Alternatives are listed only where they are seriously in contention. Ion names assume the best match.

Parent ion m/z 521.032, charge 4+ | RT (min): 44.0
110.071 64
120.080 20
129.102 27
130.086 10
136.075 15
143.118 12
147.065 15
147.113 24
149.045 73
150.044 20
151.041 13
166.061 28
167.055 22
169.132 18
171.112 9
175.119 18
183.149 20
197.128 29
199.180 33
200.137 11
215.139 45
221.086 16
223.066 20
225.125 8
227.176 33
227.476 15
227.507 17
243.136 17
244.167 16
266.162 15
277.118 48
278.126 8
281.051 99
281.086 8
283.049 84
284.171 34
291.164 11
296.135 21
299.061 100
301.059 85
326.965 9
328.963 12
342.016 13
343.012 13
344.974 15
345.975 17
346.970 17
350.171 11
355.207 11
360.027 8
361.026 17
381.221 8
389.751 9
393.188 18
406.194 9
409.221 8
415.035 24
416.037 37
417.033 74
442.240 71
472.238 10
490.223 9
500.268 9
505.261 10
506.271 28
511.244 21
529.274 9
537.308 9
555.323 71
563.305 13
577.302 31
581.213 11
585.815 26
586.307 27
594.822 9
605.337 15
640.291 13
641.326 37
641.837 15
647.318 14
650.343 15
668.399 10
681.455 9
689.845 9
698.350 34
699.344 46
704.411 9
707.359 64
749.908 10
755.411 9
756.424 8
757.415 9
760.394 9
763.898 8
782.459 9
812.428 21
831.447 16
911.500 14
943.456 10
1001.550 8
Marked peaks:
y1	147.113
y2	284.171
y3	355.207
y4	442.240
y5	555.323
y6	668.399
y7	782.459
b2	243.136
b10(2+)	586.307
b11(2+)	650.343
b12(2+)	707.359
b13(2+)	763.898
y1-18	129.102
y1-17	130.086
y2-18	266.162
y5-18	537.308
y16-17(2+)	911.500
b2-18	225.125
b6-18	640.291
b8-18	943.456
b8-18(2+)	472.238
b10-18(2+)	577.302
b11-18(2+)	641.326
b12-18(2+)	698.350
a2	215.139
internal-SAH-18	278.126
internal-SAH	296.135
internal-LSAH	409.221
immonium H	110.071
immonium F	120.080
Candidate peptides:
  ELGDKDFRPLQNLLSAHK (0.99)
Elemental formula: C92H149N27O28
Bonds covered: 9 of 17
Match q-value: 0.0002
Species: Bos taurus

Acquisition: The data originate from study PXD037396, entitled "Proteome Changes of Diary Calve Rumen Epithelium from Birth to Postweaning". Sample species: Bos taurus. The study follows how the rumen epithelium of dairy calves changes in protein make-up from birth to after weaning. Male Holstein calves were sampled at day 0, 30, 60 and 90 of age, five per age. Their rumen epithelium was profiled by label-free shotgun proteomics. Digestion of the proteins employed trypsin. How were the spectra acquired? On Q Exactive HF, using HCD.